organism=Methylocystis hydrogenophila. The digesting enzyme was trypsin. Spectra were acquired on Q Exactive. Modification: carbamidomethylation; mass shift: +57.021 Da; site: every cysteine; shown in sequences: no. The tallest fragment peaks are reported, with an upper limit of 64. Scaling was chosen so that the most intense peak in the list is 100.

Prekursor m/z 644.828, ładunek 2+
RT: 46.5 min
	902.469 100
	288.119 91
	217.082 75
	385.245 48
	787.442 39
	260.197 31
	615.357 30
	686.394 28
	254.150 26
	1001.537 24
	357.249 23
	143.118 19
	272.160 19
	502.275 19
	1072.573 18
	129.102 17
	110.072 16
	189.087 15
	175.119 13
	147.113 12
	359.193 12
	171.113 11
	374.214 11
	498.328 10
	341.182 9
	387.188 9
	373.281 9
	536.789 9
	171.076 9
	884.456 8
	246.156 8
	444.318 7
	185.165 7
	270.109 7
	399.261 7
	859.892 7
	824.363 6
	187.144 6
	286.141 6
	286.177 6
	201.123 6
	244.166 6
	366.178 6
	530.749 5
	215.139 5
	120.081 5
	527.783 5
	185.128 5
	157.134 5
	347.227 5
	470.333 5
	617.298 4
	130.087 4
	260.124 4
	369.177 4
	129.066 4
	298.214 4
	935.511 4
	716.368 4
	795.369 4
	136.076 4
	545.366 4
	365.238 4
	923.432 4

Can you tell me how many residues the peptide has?
The peptide is 12 residues long.

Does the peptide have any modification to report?
No, nothing to report.

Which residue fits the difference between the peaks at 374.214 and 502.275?
Peak-to-peak difference 128.061; matches glutamine (Q), residue mass 128.059.

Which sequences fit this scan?
TDAVDTALQQAR
Match probability: 99%

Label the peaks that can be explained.
143.118 [int AV-CO], 157.134 [int AL-CO], 171.113 [int AV], 175.119 [y1], 185.128 [int AL], 189.087 [a2], 217.082 [b2], 246.156 [y2], 260.124 [a3], 270.109 [b3-H2O], 286.141 [int DAV], 286.177 [int TAL], 288.119 [b3], 359.193 [a4], 369.177 [b4-H2O], 374.214 [y3], 387.188 [b4], 502.275 [y4], 527.783 [y10-H2O 2+], 536.789 [y10 2+], 615.357 [y5], 686.394 [y6], 787.442 [y7], 884.456 [y8-H2O], 902.469 [y8], 1001.537 [y9], 1072.573 [y10]

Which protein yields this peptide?
Acetylglutamate kinase (argB, A0A3G8M0Z5, Methylocystis rosea), residues 2 to 13.

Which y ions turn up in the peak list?
y1, y2, y3, y4, y5, y6, y7, y8, y9 and y10.

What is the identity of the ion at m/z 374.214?
The peak at m/z 374.214 is y3: the last 3 residues (QAR), charge 1+.